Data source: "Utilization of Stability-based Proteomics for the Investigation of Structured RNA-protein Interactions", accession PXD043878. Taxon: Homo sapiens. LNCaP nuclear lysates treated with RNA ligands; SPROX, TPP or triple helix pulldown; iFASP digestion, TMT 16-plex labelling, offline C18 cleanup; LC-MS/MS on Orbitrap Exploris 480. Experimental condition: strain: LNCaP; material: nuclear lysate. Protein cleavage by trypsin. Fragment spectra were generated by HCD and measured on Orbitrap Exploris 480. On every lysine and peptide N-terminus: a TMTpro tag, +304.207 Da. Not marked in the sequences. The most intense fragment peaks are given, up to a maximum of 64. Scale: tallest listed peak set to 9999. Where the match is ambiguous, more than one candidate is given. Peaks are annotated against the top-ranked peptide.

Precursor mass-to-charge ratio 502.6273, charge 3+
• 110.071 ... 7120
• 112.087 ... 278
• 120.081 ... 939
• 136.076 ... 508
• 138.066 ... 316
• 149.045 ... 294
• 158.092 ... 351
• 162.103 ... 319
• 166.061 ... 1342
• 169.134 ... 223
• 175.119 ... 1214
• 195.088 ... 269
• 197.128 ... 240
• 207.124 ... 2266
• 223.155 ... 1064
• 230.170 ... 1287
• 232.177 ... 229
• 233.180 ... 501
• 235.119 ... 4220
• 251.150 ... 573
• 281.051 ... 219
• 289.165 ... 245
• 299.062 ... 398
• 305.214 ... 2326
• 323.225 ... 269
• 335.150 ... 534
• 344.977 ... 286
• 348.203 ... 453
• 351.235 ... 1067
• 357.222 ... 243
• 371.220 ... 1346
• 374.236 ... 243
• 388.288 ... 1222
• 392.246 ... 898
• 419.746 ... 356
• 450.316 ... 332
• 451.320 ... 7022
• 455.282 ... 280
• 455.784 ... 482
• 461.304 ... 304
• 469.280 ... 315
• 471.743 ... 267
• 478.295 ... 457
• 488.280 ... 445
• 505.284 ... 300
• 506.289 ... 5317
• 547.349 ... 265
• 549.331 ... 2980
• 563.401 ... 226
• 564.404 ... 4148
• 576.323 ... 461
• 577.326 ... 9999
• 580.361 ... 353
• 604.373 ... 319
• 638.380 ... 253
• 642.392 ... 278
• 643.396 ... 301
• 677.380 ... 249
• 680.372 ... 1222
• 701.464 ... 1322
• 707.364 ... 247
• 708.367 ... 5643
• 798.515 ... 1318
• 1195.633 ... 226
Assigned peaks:
  451.320 y1 +K
  564.404 y2 +I
  701.464 y3 +H
  351.235 y3++
  798.515 y4 +P
  392.246 b1 +S
  506.289 b2 +N
  577.326 b3 +A
  708.367 b4 +M
  471.743 b6++ +PH
  488.280 b2-H2O
  478.295 a2
  549.331 a3
  680.372 a4
  207.124 PH-CO internal
  223.155 HI-CO internal
  235.119 PH internal
  251.150 HI internal
  348.203 PHI internal
  110.071 imm H
  305.214 whole tag
Candidate sequences: {"SNAMPHIK": "99%"}
Precursor mass error: -5.3 ppm; Intensity explained: 76%; Backbone bonds with an ion: 7 of 7; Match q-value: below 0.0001; Protein: Tyrosyl-DNA phosphodiesterase 1 (TDP1, Q9NUW8); Location: 488-495; Taxon: Homo sapiens; Measured neutral mass: 1504.860 Da; Stretches of unproven order: none